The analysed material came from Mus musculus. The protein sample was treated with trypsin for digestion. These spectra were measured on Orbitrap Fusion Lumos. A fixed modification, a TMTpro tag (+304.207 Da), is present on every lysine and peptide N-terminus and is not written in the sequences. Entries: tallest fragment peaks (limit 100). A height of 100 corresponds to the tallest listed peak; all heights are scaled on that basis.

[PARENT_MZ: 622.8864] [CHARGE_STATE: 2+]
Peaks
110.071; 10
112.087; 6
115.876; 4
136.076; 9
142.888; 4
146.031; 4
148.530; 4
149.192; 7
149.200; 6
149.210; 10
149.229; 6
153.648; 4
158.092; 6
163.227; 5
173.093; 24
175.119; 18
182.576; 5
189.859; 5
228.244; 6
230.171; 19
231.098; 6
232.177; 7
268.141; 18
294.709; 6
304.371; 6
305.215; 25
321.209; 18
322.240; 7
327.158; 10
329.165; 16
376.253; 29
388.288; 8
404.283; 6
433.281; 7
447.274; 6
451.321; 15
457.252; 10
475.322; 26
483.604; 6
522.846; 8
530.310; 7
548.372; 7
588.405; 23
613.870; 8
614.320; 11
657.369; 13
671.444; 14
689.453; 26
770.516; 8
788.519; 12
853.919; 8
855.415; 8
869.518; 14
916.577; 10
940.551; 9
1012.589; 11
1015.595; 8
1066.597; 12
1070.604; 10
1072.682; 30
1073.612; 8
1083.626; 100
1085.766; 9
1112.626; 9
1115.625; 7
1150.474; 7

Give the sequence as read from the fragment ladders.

Precursor m/z 622.8864 at 2+ works out to 1243.758 Da neutral mass.

From a start of water plus a proton (19.018), the y ions read from the C-terminal end:
y2 173.093: +154.075 = a gap that could be G + P
y4 457.252: +284.159 = a gap that could be Q + R
y6 657.369: +200.117 = a gap that could be L/I + S, or T + V
y8 869.518: +212.149 = a gap that could be L/I + V
MH+ minus the last y ion: 375.25 = A with the terminal +304.21

Beginning at a proton (1.007), read the b ions from the N-terminus:
b1 376.253: +375.246 = A with the terminal +304.21
b2 475.322: +99.069 = V
b3 588.405: +113.083 = L/I
b4 689.453: +101.048 = T
b5 788.519: +99.066 = V
b6 916.577: +128.058 = Q
b7 1072.682: +156.105 = R
Step from the final b ion to the whole peptide (MH+ - H2O): 154.07 = a gap that could be G + P

These singly charged ions give only part of the sequence: AVLTVQR(154.075 Da). Any L could be I.

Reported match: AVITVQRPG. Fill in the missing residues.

Gap 154.075 -> PG (154.074)
Whole peptide: calculated 1243.757 Da, measured 1243.758.

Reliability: 99%
Annotated peaks: [(1072.682, "b7+"), (376.253, "b1+"), (475.322, "b2+"), (689.453, "b4+"), (305.215, "whole tag"), (173.093, "y2+"), (588.405, "b3+"), (869.518, "y8+"), (671.444, "b4-H2O+"), (657.369, "y6+"), (788.519, "b5+"), (916.577, "b6+"), (457.252, "y4+"), (770.516, "b5-H2O+"), (112.087, "imm R-NH3")]